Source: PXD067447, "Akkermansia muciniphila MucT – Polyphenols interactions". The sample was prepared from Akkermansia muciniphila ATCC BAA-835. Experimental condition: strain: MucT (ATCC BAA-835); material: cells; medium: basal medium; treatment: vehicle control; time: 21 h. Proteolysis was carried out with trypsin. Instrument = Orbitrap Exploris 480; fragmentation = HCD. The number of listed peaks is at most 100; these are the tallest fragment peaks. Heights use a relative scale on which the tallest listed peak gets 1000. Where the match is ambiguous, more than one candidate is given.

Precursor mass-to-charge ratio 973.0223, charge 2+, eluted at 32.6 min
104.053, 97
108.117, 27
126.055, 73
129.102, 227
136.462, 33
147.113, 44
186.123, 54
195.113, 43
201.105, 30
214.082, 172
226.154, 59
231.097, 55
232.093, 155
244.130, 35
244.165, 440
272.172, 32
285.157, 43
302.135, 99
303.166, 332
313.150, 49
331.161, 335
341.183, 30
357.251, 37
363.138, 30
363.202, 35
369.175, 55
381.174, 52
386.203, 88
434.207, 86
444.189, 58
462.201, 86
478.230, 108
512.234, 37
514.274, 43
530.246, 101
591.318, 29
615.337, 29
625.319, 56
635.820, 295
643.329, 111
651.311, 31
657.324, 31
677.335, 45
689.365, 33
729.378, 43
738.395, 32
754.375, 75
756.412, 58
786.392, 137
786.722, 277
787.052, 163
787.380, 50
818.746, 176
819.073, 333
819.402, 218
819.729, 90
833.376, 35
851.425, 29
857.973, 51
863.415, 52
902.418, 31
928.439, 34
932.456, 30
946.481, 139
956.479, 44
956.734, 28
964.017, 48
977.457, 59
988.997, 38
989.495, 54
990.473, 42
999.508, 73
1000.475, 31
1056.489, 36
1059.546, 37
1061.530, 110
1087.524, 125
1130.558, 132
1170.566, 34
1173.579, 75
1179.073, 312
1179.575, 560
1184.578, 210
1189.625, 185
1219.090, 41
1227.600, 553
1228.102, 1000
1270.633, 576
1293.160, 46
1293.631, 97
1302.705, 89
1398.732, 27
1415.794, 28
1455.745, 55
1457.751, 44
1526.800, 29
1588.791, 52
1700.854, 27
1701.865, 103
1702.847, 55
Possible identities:
* TEALDLIKDGTVSGGMIPK - very high, 99%
Monoisotopic mass: 1944.0238 Da; Precursor error: +3.2 ppm; Residues whose order the peaks leave open: T1-E2, L4-D5, D9-V12, S13-G15
Ions assigned: 147.113 y1 | 244.165 y2 | 357.251 y3 | 689.365 y7 | 1061.530 y11 | 1189.625 y12 | 1302.705 y13 | 1415.794 y14 | 857.973 y17^2 | 231.097 b2 | 302.135 b3 | 530.246 b5 | 643.329 b6 | 756.412 b7 | 1457.751 b15 | 729.378 b15^2 | 1588.791 b16 | 1701.865 b17 | 129.102 y1-H2O | 226.154 y2-H2O | 512.234 b5-H2O | 625.319 b6-H2O | 786.392 b16-NH3^2 | 615.337 a6 | 964.017 precursor-H2O^2 | 104.053 Imm-M